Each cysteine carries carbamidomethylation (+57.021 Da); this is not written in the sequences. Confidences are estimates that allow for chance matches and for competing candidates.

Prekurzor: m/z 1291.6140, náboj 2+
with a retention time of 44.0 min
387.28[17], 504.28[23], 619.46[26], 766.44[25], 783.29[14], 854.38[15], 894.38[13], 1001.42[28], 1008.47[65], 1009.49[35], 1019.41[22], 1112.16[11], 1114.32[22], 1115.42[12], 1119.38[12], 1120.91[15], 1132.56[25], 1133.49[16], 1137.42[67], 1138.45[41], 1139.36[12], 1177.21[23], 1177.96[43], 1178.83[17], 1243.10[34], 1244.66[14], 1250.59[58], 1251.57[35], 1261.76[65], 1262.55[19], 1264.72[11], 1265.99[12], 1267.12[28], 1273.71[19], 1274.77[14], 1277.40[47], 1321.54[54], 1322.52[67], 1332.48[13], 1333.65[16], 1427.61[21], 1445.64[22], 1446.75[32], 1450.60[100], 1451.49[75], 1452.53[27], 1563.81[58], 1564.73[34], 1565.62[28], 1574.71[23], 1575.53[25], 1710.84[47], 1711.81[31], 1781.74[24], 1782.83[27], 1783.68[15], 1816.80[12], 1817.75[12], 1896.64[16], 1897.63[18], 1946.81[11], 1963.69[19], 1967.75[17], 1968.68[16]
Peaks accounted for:
1450.60 → y12
1451.49 → y12 M+1
1137.42 → y9
1261.76 → b12
1008.47 → y8
1563.81 → y13
1250.59 → y10
1321.54 → y11
1710.84 → y14
1177.96 → y21++
1138.45 → y9 M+1
1009.49 → y8 M+1
1251.57 → y10 M+1
1564.73 → y13 M+1
1711.81 → y14 M+1
1001.42 → b10-H2O
1782.83 → y15 M+1
619.46 → y5
1575.53 → b15 M+1
766.44 → y6
1132.56 → b11
1781.74 → y15
1574.71 → b15
504.28 → y4
1019.41 → b10
1445.64 → b14
1427.61 → b14-H2O
1963.69 → b18
1897.63 → y16 M+1
1967.75 → y17
387.28 → y3-H2O
1968.68 → y17 M+1
1133.49 → b11 M+1
1896.64 → y16
854.38 → b9-H2O
1244.66 → b12-NH3
783.29 → b8-H2O
894.38 → y7
1332.48 → b13
1816.80 → b17
1817.75 → b17 M+1
1946.81 → b18-NH3
Peptide call: DLN[Deamidated]GLTADAFIEALENQFDVEEK
Reliability: 85%
Elemental formula: C113H172N26O43 | Matched intensity: 73% | Bond coverage: 15 of 22 | Observed mass: 2581.213 Da | Order not fixed by the main ion series: D1-L2, N3-T6, V20-K23

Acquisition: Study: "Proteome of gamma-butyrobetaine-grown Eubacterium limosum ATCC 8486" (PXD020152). Species of origin: Eubacterium limosum. Proteome of Eubacterium limosum grown on gamma-butyrobetaine to identify enzymes for its demethylation. Four biological replicate cultures were analyzed; comparison to lactate-grown cells comes from earlier datasets. Recorded for this sample: strain: ATCC 8486; genome: CP019962.1; material: cells; treatment: gamma-butyrobetaine as growth substrate; dose: 50 mM; medium: defined anaerobic low salt medium. The proteins underwent trypsin digestion. The instrument in this experiment was Orbitrap Fusion. Fragment tolerance: 0.5 m/z.